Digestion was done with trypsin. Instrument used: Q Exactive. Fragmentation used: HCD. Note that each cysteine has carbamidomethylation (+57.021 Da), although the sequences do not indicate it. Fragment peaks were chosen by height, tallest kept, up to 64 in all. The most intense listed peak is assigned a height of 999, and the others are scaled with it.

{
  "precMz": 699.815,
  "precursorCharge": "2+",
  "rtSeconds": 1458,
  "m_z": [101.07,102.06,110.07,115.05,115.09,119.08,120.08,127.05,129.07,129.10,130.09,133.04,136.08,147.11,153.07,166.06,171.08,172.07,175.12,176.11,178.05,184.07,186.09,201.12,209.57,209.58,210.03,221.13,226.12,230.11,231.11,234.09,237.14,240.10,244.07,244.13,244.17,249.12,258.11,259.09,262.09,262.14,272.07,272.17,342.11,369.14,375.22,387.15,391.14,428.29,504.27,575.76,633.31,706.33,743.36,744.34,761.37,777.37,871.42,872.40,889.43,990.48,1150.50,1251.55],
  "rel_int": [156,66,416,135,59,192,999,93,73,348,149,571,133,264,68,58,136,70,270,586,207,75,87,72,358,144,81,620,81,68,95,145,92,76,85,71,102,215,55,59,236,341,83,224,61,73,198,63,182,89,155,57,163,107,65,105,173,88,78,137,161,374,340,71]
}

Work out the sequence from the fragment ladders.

At charge 2+, a precursor m/z of 699.815 gives a neutral mass of 1397.615 Da.

y ladder as read from the C-terminus, with water plus a proton (19.018) as the base:
y1 147.11: +128.09 = K
y2 262.14: +115.03 = D
y3 375.22: +113.08 = L/I
y4 504.27: +129.05 = E
y5 633.31: +129.04 = E
y6 761.37: +128.06 = Q
y7 889.43: +128.06 = Q
y8 990.48: +101.05 = T
y9 1150.50: +160.02 = C(+57.02)
y10 1251.55: +101.05 = T
Going from the last y ion to the whole peptide (MH+): 147.07 = F

The sequence assigned to this spectrum is FTCTQQEEIDK, and its computed mass is 1397.613 Da. The ladders do not distinguish L from I.

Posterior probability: 99%
Peak annotations: 101.07 [immonium Q] | 102.06 [immonium E] | 120.08 [immonium F] | 129.10 [y1-H2O+] | 130.09 [y1-NH3+] | 133.04 [immonium C(cam)] | 147.11 [y1+] | 221.13 [a2+] | 230.11 [internal-TQ] | 231.11 [b2-H2O+] | 234.09 [internal-TC-CO] | 240.10 [internal-QE-H2O] | 244.07 [internal-TC-H2O] | 244.13 [y2-H2O+] | 249.12 [b2+] | 258.11 [internal-QE] | 259.09 [internal-EE] | 262.09 [internal-TC] | 262.14 [y2+] | 369.14 [internal-QEE-H2O] | 375.22 [y3+] | 387.15 [internal-QEE] | 391.14 [b3-H2O+] | 504.27 [y4+] | 575.76 [y9++] | 633.31 [y5+] | 743.36 [y6-H2O+] | 744.34 [y6-NH3+] | 761.37 [y6+] | 871.42 [y7-H2O+] | 872.40 [y7-NH3+] | 889.43 [y7+] | 990.48 [y8+] | 1150.50 [y9+] | 1251.55 [y10+]